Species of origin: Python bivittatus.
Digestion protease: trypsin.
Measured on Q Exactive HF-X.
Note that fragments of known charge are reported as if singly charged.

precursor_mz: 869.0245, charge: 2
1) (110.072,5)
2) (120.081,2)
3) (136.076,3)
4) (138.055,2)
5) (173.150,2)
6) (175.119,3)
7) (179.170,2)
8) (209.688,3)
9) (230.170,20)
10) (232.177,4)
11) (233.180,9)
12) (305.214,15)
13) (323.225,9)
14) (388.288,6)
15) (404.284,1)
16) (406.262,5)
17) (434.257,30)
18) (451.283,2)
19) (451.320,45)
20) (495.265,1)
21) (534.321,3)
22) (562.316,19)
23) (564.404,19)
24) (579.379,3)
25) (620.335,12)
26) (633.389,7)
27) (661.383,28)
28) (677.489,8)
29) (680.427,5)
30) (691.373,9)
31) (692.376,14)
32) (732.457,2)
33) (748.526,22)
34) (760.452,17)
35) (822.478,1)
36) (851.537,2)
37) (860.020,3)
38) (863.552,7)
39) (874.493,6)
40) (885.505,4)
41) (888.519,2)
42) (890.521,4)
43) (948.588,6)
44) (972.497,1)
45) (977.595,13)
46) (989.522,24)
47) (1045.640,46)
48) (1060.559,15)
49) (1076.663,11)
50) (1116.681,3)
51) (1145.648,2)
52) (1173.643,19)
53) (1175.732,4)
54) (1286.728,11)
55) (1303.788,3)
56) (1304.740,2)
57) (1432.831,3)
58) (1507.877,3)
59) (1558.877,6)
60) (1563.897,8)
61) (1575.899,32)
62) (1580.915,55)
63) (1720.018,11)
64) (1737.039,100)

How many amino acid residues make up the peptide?
Residue count: 10.

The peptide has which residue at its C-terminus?
It is lysine (K).

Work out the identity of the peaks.
y1 +K[TMTpro] 451.320, y2 +L 564.404, y3 +L 677.489, y4 +A 748.526, y5 +D 863.552, y6 +N 977.595, y7 +V 1076.663, y8 +V 1175.732, y9 +Q 1303.788, b1 +[TMTpro]-Q[Deamidated] 434.257, b2 +Q 562.316, b3 +V 661.383, b4 +V 760.452, b5 +N 874.493, b6 +D 989.522, b7 +A 1060.559, b8 +L 1173.643, b9 +L 1286.728, b6-17 972.497, a1 406.262, a2 534.321, a3 633.389, a4 732.457, a8 1145.648, prec-18^2+ 860.020, prec 1737.039, tag ion 305.214

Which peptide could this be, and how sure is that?
[TMTpro]-Q[Deamidated]QVVNDALLK[TMTpro] (prob. 99%)

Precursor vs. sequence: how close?
The theoretical value, m/z 869.0237, yields a relative error of +0.9 ppm.